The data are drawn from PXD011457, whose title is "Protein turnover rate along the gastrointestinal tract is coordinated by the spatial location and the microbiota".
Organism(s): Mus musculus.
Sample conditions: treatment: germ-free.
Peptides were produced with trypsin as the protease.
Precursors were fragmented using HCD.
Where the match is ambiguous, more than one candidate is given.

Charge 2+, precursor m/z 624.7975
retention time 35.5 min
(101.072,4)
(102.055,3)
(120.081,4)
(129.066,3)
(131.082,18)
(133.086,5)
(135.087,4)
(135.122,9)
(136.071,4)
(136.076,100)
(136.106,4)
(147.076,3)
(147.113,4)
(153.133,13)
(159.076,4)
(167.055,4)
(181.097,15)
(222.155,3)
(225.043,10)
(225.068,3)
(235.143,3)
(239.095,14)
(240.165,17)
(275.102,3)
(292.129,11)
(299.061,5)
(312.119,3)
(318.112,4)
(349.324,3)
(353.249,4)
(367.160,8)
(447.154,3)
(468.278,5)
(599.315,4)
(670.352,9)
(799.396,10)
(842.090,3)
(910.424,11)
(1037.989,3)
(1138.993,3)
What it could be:
- SAYQEAMDISK[Label:13C(6)] - 99%
Formula: C46[13C]6H83N13O20S
Mass error: +0.4 ppm
Explained intensity: 68%
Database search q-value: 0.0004
Organism: Mus musculus
Observed mass: 1247.580 Da
Order taken from the database: S1-A2, Y3-Q4
Interpreted peaks: [(153.13, "y1+"), (240.17, "y2+"), (353.25, "y3+"), (468.28, "y4+"), (599.32, "y5+"), (670.35, "y6+"), (799.40, "y7+"), (159.08, "b2+"), (135.12, "y1-H2O+"), (136.11, "y1-NH3+"), (222.16, "y2-H2O+"), (910.42, "y8-NH3+"), (131.08, "a2+"), (292.13, "internal YQ"), (318.11, "internal AMD"), (447.15, "internal EAMD"), (101.07, "imm(Q)"), (102.06, "imm(E)"), (136.08, "imm(Y)")]